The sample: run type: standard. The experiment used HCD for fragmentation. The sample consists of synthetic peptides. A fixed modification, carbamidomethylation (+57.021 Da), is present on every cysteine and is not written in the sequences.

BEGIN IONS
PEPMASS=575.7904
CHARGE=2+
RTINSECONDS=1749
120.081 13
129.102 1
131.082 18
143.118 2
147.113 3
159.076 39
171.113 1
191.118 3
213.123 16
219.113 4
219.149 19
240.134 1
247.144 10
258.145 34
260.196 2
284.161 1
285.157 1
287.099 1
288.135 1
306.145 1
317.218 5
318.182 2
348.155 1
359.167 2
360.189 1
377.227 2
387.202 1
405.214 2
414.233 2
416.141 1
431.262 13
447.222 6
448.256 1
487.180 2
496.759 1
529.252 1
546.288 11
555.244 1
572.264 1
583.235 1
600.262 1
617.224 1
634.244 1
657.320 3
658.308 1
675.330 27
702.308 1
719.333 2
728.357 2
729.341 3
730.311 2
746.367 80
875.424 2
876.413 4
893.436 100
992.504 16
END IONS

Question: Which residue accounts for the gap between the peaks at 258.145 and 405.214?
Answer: Observed difference: 147.069. Matching residue: phenylalanine (F). Residue mass: 147.068.

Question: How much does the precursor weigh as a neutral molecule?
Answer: Using (m/z − 1.00728) × 2, the mass is 1149.566 Da.

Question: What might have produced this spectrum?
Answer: {"SAVFAEDNGLK": "99%"}

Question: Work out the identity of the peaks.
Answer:
893.436,y(8)+
746.367,y(7)+
159.076,b(2)+
258.145,b(3)+
675.330,y(6)+
219.149,internal VF-CO
131.082,a(2)+
992.504,y(9)+
120.081,immonium F
431.262,y(4)+
546.288,y(5)+
247.144,internal VF
447.222,y(8)++
317.218,y(3)+
876.413,y(8)-NH3+
219.113,internal FA
191.118,internal FA-CO
657.320,y(6)-H2O+
729.341,y(7)-NH3+
147.113,y(1)+
875.424,y(8)-H2O+
405.214,b(4)+
318.182,internal AVF
414.233,y(4)-NH3+
728.357,y(7)-H2O+
143.118,internal AV-CO
260.196,y(2)+
240.134,b(3)-H2O+
702.308,b(7)-H2O+
658.308,y(6)-NH3+
129.102,y(1)-H2O+
287.099,internal DNG
285.157,internal NGL
171.113,internal AV
416.141,internal EDNG
496.759,y(9)++
387.202,b(4)-H2O+
348.155,internal FAE

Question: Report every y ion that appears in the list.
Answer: y1, y2, y3, y4, y5, y6, y7, y8 and y9.

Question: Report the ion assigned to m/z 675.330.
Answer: That peak, m/z 675.330, is y(6)+: the last 6 residues (EDNGLK), charge 1+.

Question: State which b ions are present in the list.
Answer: b2, b3 and b4.

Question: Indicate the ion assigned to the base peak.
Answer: The m/z 893.436 peak is y(8)+, meaning the last 8 residues (FAEDNGLK), charge 1+.